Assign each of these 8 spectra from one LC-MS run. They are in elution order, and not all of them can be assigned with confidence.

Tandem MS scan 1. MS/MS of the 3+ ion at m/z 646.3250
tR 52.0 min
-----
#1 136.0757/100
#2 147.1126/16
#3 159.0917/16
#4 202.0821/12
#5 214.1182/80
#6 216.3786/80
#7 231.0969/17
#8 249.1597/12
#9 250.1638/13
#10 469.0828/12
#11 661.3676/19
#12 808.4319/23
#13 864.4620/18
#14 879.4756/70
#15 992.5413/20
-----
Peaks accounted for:
- 147.11: y1
- 661.37: y6
- 808.43: y7
- 879.48: y8
- 992.54: y9
- 214.12: b2
- 231.10: int(TE)
Assignment: VNVNTEC(cam)QIAFAN(deam)ATRK (prob. 45%) or VNVNTEC(cam)QIAFANATR(cit)K (prob. 40%)
The fragments leave the site open.
Protein: Fructose-bisphosphate aldolase (fba, Q9ZES7)

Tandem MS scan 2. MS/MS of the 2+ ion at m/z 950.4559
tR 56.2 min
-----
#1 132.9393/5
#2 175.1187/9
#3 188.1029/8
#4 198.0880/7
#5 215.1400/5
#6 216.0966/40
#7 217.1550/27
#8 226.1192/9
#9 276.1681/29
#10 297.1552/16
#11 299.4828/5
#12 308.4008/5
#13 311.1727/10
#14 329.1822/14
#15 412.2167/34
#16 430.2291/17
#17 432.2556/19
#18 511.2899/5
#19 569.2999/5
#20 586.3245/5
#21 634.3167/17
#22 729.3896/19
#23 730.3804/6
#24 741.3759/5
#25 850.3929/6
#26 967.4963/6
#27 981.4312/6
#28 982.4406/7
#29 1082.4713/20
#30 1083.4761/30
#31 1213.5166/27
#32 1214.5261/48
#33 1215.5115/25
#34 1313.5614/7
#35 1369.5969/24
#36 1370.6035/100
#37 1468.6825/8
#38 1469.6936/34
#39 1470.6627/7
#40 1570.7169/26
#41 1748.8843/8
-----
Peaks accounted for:
- 175.12: y1
- 432.26: y3
- 634.32: y5
- 850.39: y7
- 981.43: y8
- 1082.47: y9
- 1213.52: y10
- 1369.60: y12
- 1468.68: y13
- 216.10: b2
- 329.18: b3
- 430.23: b4
- 586.32: b6
- 198.09: b2-H2O
- 311.17: b3-H2O
- 412.22: b4-H2O
- 511.29: b5-H2O
- 569.30: b6-NH3
- 188.10: a2
- 982.44: y8 13C
- 1083.48: y9 13C
- 1214.53: y10 13C
- 1370.60: y12 13C
- 1469.69: y13 13C
Assignment: NTLTVGVMTMTDSDKER selected as M+2 (prob. 99%)
Intensity explained: 70%

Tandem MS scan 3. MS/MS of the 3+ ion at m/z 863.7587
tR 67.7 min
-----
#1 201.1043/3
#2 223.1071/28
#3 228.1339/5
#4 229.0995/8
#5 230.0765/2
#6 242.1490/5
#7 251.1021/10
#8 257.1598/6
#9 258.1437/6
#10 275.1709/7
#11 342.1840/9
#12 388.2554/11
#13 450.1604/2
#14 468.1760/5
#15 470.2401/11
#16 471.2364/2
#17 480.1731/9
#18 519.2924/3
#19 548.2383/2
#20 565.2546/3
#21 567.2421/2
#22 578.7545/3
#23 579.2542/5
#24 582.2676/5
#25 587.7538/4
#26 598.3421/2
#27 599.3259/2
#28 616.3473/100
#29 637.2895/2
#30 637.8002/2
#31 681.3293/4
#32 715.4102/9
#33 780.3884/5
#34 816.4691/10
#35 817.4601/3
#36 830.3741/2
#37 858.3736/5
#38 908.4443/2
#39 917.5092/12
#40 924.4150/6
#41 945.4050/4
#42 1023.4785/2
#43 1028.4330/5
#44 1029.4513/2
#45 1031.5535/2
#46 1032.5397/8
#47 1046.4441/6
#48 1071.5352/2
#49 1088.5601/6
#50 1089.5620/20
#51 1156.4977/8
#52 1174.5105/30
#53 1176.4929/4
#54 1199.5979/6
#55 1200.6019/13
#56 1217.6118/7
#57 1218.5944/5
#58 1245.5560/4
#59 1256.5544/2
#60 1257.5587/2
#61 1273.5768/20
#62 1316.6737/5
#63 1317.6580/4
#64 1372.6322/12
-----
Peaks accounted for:
- 275.17: y2
- 388.26: y3
- 519.29: y4
- 616.35: y5
- 715.41: y6
- 816.47: y7
- 917.51: y8
- 1032.54: y9
- 1089.56: y10
- 1217.61: y11
- 1316.67: y12
- 780.39: y22^3
- 251.10: b2
- 480.17: b4
- 858.37: b8
- 945.41: b9
- 1046.44: b10
- 1174.51: b11
- 587.75: b11^2
- 1273.58: b12
- 637.29: b12^2
- 1372.63: b13
- 257.16: y2-H2O
- 258.14: y2-NH3
- 599.33: y5-NH3
- 1071.54: y10-H2O
- 1199.60: y11-H2O
- 1200.60: y11-NH3
- 1028.43: b10-H2O
- 1156.50: b11-H2O
- 578.75: b11-H2O^2
- 579.25: b11-NH3^2
- 1256.55: b12-NH3
- 223.11: a2
- 830.37: a8
- 201.10: int(PM-CO)
- 228.13: int(QV)
- 229.10: int(PM)
- 230.08: int(ND)
- 242.15: int(LQ)
- 342.18: int(PML)
- 470.24: int(PMLQ)
- 1257.56: b12-NH3 13C
Assignment: SYNDIAGHSTQVVQGN(deam)TTVPMLQK (prob. 95%)
Intensity explained: 86% | Protein: Amino acid ABC transporter substrate-binding protein (IGS65_008915, A0AAX1K2E1)

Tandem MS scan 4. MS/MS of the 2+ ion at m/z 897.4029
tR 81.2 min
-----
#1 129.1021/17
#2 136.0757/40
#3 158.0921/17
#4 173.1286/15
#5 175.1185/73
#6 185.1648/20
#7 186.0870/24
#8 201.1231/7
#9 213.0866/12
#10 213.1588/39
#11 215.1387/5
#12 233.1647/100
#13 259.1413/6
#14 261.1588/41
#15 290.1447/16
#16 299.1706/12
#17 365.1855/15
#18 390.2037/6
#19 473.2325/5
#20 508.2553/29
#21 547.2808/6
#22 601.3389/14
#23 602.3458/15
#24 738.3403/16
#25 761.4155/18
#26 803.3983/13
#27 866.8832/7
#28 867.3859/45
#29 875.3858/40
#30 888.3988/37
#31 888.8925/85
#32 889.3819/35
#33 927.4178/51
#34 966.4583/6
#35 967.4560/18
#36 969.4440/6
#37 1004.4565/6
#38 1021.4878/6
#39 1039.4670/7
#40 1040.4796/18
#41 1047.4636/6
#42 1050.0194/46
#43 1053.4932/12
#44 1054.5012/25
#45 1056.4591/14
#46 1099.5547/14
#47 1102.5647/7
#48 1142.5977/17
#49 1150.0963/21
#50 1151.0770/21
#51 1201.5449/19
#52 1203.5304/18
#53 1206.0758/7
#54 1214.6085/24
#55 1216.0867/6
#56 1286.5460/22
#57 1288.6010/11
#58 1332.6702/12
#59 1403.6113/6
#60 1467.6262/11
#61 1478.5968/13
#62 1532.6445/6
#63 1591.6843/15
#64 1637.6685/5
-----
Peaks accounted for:
- 175.12: y1
- 508.26: y4
- 738.34: y6
- 867.39: y7
- 186.09: b2
- 299.17: b3
- 927.42: b8
- 1056.46: b9
- 1286.55: b11
- 259.14: y2-NH3
- 1478.60: y12-NH3
- 1591.68: y13-NH3
- 158.09: a2
- 888.40: precursor-H2O^2
- 888.89: precursor-NH3^2
- 136.08: immonium Y
Assignment: NAISYLQDETETMTR with a sodium ion in place of a proton (+21.982 Da); the site is not settled (prob. 30%)

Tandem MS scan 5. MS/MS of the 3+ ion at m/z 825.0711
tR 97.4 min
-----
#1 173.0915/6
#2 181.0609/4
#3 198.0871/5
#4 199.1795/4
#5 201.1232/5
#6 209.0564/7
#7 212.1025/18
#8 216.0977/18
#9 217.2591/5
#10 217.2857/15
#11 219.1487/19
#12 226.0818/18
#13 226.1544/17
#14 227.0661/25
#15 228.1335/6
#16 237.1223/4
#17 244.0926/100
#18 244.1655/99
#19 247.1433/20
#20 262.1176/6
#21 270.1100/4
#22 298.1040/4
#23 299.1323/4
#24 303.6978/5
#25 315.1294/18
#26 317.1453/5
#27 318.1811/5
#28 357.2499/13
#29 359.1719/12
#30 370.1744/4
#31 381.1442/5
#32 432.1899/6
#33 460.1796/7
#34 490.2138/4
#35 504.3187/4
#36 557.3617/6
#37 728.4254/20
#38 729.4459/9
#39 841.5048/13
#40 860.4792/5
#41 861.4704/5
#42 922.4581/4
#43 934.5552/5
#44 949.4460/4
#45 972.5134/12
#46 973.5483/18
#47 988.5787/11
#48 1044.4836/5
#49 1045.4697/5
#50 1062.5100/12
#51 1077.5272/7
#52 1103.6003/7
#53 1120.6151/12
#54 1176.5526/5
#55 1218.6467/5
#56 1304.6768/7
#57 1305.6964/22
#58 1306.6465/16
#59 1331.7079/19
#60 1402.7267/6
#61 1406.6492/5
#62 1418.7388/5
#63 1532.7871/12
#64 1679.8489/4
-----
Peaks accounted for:
- 244.17: y2
- 357.25: y3
- 504.32: y4
- 860.48: y7
- 988.58: y8
- 1103.60: y9
- 1218.65: y10
- 1418.74: y12
- 1532.79: y13
- 1679.85: y14
- 244.09: b2
- 315.13: b3
- 226.15: y2-H2O
- 226.08: b2-H2O
- 227.07: b2-NH3
- 298.10: b3-NH3
- 216.10: a2
- 173.09: int(AT)
- 201.12: int(IS)
- 228.13: int(NI)
- 262.12: int(FN)
- 299.13: int(TNT-H2O)
- 317.15: int(TNT)
Assignment: DQATNTYFNISDN(deam)KEINFLPK (prob. 75%) or DQATNTYFN(deam)ISDNKEINFLPK (prob. 10%) or DQATNTYFNISDNKEIN(deam)FLPK (prob. 5%)
The fragments leave the site open.
Protein: Glucosyltransferase-I (gtfB, P08987)

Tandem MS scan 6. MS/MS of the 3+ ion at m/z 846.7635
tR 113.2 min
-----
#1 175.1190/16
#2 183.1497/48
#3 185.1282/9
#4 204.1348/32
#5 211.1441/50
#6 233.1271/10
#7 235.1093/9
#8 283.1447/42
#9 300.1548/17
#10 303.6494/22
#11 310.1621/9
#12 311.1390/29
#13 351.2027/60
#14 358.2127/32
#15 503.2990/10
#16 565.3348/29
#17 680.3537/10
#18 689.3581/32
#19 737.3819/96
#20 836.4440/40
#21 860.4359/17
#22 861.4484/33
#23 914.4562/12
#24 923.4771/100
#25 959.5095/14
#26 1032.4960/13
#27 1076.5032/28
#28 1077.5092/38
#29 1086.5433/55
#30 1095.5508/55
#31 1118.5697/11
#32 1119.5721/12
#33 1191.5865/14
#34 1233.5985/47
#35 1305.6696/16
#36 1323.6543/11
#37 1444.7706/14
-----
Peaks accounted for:
- 204.13: y2
- 351.20: y3
- 565.33: y5
- 680.35: y6
- 737.38: y7
- 836.44: y8
- 1086.54: y10
- 1233.60: y11
- 503.30: b4
- 689.36: b6
- 923.48: b8
- 1095.55: b10
- 1305.67: b12
- 183.15: int(PL-CO)
- 211.14: int(PL)
- 235.11: int(AY)
- 283.14: int(FY-CO)
- 311.14: int(FY)
- 358.21: int(PLF)
Assignment: FKQVN(deam)AYATAPLFYSVGDTLFGK (prob. 85%) or FKQ(deam)VNAYATAPLFYSVGDTLFGK (prob. 5%)
The fragments leave the site open.
Intensity explained: 73% | Protein: Maltose/maltodextrin ABC transporter, sugar-binding protein MalX (malX, Q8DT28)

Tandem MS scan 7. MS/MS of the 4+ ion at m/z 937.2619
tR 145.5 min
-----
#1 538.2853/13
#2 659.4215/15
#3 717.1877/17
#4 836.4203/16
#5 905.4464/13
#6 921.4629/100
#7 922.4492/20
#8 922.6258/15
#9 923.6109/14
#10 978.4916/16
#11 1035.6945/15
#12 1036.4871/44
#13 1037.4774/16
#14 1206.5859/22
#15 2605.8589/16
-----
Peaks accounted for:
- 538.29: y4
- 921.46: y8
- 1036.49: y9
- 1206.59: y11
- 922.63: b9
- 1035.69: b10
Assignment: QKVIVIGALIPN(deam)PDIWILDEPLTGLDPQASYDLK (prob. 40%) or QKVIVIGALIPNPDIWILDEPLTGLDPQASYDLK selected as M+1 (prob. 15%)
Deamidation and a 13C precursor both add about 1 Da.

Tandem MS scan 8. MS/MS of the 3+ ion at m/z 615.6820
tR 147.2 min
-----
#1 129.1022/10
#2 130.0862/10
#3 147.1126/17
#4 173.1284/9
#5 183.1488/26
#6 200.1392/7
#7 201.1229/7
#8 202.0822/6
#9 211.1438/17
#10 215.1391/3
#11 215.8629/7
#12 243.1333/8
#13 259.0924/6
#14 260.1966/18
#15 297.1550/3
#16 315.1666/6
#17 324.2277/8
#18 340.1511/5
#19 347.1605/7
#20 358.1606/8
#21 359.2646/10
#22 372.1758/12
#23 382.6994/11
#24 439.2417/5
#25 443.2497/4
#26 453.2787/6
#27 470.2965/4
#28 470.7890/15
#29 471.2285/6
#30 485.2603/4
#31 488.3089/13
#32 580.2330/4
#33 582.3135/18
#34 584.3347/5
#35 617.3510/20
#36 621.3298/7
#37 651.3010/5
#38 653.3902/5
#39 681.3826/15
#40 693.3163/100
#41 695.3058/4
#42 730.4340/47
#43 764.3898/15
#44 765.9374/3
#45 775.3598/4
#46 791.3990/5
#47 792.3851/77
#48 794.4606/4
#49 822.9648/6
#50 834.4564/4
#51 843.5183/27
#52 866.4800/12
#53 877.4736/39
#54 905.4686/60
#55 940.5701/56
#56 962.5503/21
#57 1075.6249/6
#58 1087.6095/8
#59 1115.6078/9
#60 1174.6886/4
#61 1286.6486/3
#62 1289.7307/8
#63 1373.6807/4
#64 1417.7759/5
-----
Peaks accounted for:
- 147.11: y1
- 260.20: y2
- 359.26: y3
- 488.31: y4
- 617.35: y5
- 730.43: y6
- 843.52: y7
- 940.57: y8
- 470.79: y8^2
- 1289.73: y11
- 765.94: y13^2
- 822.96: y14^2
- 866.48: y15^2
- 201.12: b2
- 315.17: b3
- 693.32: b6
- 792.39: b7
- 905.47: b8
- 1115.61: b10
- 129.10: y1-H2O
- 130.09: y1-NH3
- 470.30: y4-H2O
- 297.16: b3-H2O
- 775.36: b7-NH3
- 173.13: a2
- 764.39: a7
- 877.47: a8
- 1087.61: a10
- 183.15: int(LP-CO)
- 202.08: int(SN)
- 211.14: int(LP)
- 215.14: int(LE-CO)
- 243.13: int(LE)
- 259.09: int(EE)
- 324.23: int(LPL)
- 340.15: int(EEV-H2O)
- 358.16: int(EEV)
- 372.18: int(LEE)
- 485.26: int(LLEE)
- 582.31: int(PLLEE)
- 681.38: int(PLLEEV)
Assignment: ISNIQDVLPLLEEVLK + a sodium ion in place of a proton (+21.982 Da) (site open) (prob. 90%)
Protein: Chaperonin GroEL (groEL, Q8CWW6)

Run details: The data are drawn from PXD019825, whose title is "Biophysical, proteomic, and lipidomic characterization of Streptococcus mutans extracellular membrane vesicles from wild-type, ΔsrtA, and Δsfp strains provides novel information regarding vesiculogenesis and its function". The specimen is from Streptococcus mutans serotype C. Sample details: material: cytoplasmic membrane; medium: Terleckyj defined medium; genotype: srtA deletion. Digestion enzyme: trypsin. Spectra were acquired on Q Exactive HF.